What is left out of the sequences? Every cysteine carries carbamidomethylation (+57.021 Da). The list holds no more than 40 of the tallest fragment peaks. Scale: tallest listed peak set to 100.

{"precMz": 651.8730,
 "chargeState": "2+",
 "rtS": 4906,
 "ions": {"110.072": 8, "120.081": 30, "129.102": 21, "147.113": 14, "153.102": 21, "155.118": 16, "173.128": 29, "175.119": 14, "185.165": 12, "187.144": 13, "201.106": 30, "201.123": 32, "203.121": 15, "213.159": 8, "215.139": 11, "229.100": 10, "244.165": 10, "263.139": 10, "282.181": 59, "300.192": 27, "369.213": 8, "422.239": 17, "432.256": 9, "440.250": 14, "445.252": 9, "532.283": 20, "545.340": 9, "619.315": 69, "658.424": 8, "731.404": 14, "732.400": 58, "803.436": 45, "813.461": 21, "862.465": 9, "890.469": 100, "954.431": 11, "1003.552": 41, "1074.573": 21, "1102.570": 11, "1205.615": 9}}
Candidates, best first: {"LSVLSAISSAQAR": "firm"}
Bond coverage: 9 of 12; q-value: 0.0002; Protein: Peptide chain release factor erf arf subunit 1 (A0A0F7SI47); Organism: Phaffia rhodozyma; Measured neutral mass: 1301.731 Da
Fragment annotation:
m/z 173.128: a2
m/z 175.119: y1
m/z 185.165: internal VL-CO
m/z 201.123: b2
m/z 213.159: internal VL
m/z 282.181: b3-H2O
m/z 300.192: b3
m/z 445.252: y4
m/z 532.283: y5
m/z 619.315: y6
m/z 732.400: y7
m/z 803.436: y8
m/z 890.469: y9
m/z 1003.552: y10

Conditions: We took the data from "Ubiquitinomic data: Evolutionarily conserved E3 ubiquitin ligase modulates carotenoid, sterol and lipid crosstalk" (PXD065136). The sample under study is from Phaffia rhodozyma. The proteins were cleaved with trypsin. Mass spectrometer Q Exactive HF-X, fragmentation HCD.